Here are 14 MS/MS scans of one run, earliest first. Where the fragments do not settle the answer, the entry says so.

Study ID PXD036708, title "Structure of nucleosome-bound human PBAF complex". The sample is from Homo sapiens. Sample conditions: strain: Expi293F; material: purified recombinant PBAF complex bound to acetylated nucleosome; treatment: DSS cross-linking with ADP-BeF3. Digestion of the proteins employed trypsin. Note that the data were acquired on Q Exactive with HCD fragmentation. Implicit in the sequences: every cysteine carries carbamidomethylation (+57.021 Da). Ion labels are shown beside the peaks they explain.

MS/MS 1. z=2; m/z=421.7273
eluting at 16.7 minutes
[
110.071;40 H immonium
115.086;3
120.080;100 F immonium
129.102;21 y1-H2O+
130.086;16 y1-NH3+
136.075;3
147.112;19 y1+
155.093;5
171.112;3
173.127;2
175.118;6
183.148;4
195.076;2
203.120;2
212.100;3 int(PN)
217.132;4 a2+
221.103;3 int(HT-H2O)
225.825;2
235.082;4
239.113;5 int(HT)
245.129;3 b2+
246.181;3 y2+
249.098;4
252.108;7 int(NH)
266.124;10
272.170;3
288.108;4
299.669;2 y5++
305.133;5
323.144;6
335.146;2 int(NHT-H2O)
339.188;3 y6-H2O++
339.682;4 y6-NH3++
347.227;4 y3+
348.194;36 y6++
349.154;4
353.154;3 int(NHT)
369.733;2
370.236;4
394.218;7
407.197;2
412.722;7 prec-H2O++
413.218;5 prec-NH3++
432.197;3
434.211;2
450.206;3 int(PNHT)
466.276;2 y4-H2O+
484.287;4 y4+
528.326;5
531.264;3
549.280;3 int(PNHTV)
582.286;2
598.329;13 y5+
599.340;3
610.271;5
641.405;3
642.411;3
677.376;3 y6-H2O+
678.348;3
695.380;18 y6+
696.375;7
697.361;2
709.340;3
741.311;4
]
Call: FPNHTVK
Match confidence: 0.99

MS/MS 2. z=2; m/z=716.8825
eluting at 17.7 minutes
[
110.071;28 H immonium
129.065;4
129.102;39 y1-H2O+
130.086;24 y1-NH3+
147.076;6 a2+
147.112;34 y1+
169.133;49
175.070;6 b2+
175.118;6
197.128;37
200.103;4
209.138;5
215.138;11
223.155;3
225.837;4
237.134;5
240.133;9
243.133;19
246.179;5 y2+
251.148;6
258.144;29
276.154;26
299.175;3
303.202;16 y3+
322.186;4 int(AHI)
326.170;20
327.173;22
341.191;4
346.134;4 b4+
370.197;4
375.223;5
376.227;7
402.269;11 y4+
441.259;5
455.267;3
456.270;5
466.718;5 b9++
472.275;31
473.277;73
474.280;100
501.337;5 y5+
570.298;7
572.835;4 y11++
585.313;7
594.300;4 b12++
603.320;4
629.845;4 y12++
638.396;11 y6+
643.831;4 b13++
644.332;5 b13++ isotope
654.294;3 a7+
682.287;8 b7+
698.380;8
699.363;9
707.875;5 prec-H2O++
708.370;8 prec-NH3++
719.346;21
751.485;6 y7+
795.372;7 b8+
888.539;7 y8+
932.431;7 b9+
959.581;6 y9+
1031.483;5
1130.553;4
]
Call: SSNGQAHIHVVGVK
Match confidence: 0.99

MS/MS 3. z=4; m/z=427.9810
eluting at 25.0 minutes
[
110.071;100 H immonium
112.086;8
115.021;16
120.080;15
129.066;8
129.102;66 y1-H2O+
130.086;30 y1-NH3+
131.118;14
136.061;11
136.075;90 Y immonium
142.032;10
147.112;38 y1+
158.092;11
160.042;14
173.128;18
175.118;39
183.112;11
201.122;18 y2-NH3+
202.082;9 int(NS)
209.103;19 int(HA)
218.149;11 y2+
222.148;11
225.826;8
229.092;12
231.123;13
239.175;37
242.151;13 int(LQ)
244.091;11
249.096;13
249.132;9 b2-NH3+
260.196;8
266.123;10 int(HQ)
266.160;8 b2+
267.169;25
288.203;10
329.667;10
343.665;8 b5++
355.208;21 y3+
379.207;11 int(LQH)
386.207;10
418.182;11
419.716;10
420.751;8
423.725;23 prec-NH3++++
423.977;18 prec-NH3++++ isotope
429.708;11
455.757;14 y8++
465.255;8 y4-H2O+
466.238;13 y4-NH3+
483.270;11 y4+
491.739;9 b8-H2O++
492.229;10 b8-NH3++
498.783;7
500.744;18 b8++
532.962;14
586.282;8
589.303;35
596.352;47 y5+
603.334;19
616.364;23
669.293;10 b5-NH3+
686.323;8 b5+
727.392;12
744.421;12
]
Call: KHQEYLNSILQHAK
Match confidence: 0.99

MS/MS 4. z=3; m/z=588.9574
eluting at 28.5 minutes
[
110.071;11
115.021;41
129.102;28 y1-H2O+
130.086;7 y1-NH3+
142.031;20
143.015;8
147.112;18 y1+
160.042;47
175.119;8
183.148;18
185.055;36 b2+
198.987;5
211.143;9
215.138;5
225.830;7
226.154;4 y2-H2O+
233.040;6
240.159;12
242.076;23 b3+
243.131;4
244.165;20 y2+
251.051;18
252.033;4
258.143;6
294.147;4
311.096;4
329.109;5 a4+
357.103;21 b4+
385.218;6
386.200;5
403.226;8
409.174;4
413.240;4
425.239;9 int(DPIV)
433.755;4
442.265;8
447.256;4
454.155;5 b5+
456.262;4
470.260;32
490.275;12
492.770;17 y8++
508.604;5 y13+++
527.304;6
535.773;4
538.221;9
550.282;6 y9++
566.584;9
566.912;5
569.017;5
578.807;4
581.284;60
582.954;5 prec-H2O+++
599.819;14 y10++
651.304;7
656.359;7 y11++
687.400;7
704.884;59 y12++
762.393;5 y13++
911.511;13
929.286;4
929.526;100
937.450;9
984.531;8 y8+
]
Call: SD[Dehydrated]GDPIVDPEKEKEPK
Match confidence: 0.50
Close rivals: S[Dehydrated]DGDPIVDPEKEKEPK, probability 0.35
The doubt is over which residue is modified.

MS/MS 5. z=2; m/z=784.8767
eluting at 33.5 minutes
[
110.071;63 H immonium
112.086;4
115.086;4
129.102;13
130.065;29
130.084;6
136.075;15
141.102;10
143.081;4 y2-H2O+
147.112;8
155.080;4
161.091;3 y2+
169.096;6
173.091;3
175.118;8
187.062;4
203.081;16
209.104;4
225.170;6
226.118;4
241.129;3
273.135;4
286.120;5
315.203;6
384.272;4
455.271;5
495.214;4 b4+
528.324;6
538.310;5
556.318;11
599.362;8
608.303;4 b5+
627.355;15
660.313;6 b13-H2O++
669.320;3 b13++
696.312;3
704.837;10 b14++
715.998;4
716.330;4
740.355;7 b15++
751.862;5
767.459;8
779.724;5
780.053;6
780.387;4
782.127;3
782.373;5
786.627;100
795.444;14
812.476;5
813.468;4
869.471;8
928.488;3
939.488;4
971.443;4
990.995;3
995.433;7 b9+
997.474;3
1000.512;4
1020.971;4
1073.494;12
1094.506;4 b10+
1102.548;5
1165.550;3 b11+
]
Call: VEHEISEGNVATAAAA
Match confidence: 0.90

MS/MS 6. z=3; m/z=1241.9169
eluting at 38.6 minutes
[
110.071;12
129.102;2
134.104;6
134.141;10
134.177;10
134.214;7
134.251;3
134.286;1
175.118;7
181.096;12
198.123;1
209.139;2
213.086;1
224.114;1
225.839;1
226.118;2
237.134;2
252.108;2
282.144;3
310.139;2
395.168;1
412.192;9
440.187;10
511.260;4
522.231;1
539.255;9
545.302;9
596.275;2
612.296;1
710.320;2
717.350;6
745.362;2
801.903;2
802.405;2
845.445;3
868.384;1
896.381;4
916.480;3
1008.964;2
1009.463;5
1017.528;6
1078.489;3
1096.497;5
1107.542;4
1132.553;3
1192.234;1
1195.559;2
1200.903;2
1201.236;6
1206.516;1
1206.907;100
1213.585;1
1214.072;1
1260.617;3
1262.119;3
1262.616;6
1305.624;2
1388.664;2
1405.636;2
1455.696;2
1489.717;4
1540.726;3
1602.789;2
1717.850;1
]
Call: unidentified

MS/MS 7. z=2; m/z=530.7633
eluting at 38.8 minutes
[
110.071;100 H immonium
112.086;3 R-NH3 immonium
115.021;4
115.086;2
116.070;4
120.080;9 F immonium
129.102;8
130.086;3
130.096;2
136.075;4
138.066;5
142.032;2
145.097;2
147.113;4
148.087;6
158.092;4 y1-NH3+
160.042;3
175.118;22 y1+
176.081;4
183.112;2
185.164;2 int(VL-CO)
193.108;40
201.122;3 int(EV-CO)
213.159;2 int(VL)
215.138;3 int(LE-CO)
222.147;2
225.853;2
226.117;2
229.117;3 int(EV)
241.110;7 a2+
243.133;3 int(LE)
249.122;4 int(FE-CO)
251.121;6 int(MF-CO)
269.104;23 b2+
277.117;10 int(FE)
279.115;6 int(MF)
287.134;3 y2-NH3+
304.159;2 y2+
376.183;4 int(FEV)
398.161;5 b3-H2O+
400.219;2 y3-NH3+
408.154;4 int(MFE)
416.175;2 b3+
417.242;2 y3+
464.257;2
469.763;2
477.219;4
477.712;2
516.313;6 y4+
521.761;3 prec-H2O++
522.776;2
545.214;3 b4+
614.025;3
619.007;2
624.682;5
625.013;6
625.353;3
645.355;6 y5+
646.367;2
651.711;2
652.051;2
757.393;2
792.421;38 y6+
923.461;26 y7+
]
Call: HMFEVLER
Match confidence: 0.99

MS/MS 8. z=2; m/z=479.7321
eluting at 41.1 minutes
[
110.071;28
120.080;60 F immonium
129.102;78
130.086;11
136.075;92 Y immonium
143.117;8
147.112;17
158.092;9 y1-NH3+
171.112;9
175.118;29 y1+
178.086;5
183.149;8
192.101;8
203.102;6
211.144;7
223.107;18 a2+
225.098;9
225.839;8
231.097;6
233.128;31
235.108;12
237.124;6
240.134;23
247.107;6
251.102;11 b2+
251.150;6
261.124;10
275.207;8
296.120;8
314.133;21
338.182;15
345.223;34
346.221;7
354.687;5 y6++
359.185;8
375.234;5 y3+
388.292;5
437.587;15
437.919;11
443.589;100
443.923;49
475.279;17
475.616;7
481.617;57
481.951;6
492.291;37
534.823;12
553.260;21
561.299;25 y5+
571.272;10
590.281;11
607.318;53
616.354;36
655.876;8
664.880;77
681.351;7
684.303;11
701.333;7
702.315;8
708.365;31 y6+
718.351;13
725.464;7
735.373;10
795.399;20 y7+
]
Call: YSFGELSR
Match confidence: 0.80

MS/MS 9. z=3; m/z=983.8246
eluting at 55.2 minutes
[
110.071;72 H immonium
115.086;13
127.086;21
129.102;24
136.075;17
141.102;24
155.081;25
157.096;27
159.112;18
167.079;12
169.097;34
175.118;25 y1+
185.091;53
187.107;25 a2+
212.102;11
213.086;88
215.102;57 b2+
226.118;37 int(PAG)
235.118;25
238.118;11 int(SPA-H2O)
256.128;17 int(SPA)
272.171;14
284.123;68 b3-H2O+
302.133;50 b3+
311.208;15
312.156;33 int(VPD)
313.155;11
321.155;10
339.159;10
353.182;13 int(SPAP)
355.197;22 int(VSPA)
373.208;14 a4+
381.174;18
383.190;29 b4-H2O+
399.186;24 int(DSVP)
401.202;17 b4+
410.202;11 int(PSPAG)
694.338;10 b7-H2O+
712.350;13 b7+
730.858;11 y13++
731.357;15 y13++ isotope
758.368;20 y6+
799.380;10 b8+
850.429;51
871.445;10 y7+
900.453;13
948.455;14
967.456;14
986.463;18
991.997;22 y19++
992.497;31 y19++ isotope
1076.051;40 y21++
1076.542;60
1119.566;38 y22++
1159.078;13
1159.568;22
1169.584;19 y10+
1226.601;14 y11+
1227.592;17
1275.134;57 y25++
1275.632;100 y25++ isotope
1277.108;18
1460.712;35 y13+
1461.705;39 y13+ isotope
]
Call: VDSVPDVSPAPSPAGIPHGSQT[Dehydrated]IGNHFQR
Match confidence: 0.20
Close rivals: VDSVPDVSPAPSPAGIPHGS[Dehydrated]QTIGNHFQR, probability 0.15
The doubt is over which residue is modified.

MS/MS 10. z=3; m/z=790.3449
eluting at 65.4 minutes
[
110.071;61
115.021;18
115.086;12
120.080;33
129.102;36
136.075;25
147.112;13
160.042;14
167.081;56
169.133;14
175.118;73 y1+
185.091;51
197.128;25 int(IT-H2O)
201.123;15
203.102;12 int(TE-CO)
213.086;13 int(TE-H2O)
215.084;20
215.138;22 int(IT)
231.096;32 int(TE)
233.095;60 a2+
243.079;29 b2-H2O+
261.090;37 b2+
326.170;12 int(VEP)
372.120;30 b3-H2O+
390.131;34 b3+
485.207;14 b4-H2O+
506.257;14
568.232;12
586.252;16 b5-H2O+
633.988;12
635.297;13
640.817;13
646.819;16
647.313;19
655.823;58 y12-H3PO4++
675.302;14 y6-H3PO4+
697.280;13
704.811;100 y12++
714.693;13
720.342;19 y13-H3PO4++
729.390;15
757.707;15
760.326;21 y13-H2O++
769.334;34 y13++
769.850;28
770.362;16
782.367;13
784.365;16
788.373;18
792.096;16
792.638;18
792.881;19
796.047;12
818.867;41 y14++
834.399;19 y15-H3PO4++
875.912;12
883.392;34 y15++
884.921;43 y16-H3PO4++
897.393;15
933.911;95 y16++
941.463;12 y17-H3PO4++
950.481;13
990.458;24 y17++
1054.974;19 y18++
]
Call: EMEITEVEPPGRLDSS[Phospho]TQDR
Match confidence: 0.45
Close rivals: EMEITEVEPPGRLDS[Phospho]STQDR, probability 0.40; EMEITEVEPPGRLDSST[Phospho]QDR, probability 0.05
The doubt is over which residue is modified.

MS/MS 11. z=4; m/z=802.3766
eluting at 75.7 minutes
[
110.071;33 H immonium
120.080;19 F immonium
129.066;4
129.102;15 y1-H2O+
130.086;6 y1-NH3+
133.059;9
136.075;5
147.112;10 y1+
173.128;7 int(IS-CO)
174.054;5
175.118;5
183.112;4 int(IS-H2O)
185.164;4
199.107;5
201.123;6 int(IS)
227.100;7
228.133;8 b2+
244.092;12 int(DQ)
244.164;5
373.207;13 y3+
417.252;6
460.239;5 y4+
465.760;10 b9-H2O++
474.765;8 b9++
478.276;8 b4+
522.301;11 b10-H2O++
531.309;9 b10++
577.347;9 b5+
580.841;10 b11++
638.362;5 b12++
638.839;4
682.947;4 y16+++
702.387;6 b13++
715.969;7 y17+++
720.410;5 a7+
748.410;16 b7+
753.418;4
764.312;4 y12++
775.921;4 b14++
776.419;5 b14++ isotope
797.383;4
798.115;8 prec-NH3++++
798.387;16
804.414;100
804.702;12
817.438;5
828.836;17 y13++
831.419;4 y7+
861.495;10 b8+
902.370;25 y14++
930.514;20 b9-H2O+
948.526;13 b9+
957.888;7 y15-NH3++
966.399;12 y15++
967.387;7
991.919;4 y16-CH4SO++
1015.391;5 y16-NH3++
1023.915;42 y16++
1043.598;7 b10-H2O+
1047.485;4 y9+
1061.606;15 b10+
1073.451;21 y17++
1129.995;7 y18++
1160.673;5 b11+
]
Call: LNIHVGNISLVDQFEW[Dioxidation]DM[Oxidation]SEKENSPEK
Match confidence: 0.85

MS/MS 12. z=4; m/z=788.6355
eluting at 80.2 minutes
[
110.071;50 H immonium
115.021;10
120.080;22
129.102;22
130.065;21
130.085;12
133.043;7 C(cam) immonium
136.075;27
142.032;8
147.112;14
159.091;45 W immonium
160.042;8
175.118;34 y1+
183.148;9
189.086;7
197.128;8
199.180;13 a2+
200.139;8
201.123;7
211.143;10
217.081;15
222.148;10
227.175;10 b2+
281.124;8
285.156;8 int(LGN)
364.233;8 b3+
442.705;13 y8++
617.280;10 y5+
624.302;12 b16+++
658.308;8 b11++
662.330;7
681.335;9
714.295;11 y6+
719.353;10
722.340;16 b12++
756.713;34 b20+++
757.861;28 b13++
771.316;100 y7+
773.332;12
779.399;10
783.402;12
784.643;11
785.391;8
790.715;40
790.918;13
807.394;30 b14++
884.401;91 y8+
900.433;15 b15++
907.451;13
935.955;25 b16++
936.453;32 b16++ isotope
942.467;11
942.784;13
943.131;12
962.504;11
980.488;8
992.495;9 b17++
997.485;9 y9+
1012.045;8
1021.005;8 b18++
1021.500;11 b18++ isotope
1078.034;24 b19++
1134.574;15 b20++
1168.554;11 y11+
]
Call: LLHSPHQNVCEQAVWALGNIIGD[Dehydrated]GPQCR
Match confidence: 0.90

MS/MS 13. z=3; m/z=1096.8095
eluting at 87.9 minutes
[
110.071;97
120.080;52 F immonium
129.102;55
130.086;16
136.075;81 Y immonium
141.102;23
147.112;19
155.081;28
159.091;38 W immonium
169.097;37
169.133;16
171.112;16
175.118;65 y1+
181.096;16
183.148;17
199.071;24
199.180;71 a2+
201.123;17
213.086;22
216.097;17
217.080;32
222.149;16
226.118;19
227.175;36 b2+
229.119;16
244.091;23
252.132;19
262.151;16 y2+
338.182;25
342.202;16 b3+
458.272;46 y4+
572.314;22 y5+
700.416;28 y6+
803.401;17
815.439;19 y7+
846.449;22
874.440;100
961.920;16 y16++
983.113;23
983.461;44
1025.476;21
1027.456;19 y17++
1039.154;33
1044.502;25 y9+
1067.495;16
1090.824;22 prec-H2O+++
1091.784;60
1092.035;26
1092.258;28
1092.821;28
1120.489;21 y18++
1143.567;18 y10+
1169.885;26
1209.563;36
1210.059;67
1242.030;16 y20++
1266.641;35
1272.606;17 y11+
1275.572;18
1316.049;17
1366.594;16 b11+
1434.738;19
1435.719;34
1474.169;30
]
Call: ILDTDTFNEWMNEEDYEVNDDKNPVSR
Match confidence: 0.99

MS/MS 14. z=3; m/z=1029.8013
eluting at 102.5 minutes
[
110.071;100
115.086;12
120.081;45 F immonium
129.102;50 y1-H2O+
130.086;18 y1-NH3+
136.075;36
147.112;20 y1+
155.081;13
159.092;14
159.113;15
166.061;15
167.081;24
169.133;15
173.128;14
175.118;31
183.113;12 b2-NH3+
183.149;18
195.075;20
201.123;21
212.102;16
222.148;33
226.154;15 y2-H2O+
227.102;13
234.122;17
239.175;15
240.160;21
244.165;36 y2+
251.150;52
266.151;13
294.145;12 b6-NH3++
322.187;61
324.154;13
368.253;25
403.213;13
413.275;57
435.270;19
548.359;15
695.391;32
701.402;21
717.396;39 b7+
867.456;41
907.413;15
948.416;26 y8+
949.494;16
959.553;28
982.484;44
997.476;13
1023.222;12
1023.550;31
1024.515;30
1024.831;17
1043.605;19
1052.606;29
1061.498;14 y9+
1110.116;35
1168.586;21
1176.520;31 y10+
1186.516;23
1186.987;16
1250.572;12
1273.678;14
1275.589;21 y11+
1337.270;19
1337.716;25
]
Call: KAM[Oxidation]GISIPS[Phospho]PVMENNFVDLTEDTEEPK
Match confidence: 0.50
Close rivals: KAMGISIPS[Phospho]PVM[Oxidation]ENNFVDLTEDTEEPK, probability 0.30
The doubt is over which residue is modified.